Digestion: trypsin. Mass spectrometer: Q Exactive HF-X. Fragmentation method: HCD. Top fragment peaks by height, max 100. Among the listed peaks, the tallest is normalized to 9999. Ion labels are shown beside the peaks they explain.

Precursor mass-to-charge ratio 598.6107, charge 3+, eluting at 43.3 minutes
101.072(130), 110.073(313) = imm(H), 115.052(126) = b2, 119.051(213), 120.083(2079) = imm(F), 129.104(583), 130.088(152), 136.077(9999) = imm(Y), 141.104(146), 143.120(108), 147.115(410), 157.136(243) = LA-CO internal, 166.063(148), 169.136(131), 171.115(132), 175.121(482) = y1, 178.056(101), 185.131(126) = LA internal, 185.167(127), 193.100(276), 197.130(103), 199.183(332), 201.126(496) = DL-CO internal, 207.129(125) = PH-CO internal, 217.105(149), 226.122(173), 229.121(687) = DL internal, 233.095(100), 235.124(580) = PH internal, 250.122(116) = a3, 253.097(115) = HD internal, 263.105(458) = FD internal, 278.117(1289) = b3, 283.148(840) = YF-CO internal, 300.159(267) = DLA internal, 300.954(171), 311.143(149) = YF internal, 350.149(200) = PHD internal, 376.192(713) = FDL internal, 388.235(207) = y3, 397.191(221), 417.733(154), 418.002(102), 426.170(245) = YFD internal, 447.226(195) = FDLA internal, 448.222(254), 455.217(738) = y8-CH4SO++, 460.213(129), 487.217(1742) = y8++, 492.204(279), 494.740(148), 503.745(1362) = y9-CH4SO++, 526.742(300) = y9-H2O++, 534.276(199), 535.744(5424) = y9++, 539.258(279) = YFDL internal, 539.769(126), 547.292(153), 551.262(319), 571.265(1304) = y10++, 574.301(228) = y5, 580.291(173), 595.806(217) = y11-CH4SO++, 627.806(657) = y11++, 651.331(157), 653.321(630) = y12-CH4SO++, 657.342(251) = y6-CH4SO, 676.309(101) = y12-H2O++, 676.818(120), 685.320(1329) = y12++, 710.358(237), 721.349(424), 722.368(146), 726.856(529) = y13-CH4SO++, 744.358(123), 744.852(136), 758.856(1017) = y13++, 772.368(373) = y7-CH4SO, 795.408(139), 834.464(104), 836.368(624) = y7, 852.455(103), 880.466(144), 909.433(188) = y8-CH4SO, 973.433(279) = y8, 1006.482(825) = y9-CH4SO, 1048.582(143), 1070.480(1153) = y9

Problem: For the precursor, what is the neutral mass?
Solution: Evaluating 3 × (m/z − 1.00728) gives 1792.810 Da.

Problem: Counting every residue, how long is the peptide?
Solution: The peptide has 16 residues.

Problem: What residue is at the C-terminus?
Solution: Arginine [R].

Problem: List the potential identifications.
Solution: GGYFDLAPHDM[Oxidation]GENVR
Certainty: 99%
Competing matches: none found

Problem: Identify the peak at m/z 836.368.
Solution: m/z 836.368 corresponds to y7, i.e. the last 7 residues (DMGENVR), charge 1+.

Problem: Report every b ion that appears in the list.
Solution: b2 and b3.

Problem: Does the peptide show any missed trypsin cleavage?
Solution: Missed sites: 0.